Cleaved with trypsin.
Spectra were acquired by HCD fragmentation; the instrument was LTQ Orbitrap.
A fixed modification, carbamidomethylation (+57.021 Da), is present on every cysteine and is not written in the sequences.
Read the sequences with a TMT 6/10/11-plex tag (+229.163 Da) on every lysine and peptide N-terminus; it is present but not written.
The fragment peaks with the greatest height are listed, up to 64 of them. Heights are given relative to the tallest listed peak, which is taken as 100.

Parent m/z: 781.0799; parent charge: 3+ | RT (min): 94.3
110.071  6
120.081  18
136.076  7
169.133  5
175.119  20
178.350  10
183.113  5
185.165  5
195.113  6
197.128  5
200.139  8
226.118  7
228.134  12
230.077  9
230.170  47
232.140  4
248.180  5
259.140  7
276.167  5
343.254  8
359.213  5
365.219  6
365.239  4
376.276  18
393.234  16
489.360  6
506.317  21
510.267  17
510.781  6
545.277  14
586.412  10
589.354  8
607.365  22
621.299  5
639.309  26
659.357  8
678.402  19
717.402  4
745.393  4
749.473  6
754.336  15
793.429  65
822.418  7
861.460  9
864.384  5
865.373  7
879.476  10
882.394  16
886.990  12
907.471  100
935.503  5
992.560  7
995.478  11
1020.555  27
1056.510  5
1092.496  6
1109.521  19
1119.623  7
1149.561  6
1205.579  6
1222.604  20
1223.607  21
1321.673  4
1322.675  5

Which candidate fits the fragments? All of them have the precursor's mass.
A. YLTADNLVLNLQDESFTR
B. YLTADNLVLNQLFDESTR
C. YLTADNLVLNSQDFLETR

(A)
Matching the b and y ions to the spectrum gives 18 for A, 15 for B and 14 for C.

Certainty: 0.99
Fragment annotation:
mz,ion
907.47,b6
793.43,b5
230.17,whole tag
1020.56,b7
639.31,y5
607.37,b3
1223.61,y10 M+1
506.32,b2
1222.60,y10
175.12,y1
678.40,b4
1109.52,y9
120.08,immonium F
510.27,y4
393.23,b1
882.39,y7
754.34,y6
228.13,int NL
995.48,y8
879.48,a6
230.08,int DN
200.14,int NL-CO
589.35,b3-H2O
136.08,immonium Y
992.56,a7
865.37,y7-NH3
1119.62,b8
259.14,y2-NH3
1092.50,y9-NH3
1205.58,y10-NH3
621.30,y5-H2O
276.17,y2
1322.68,y11 M+1
864.38,y7-H2O
1321.67,y11
365.24,a1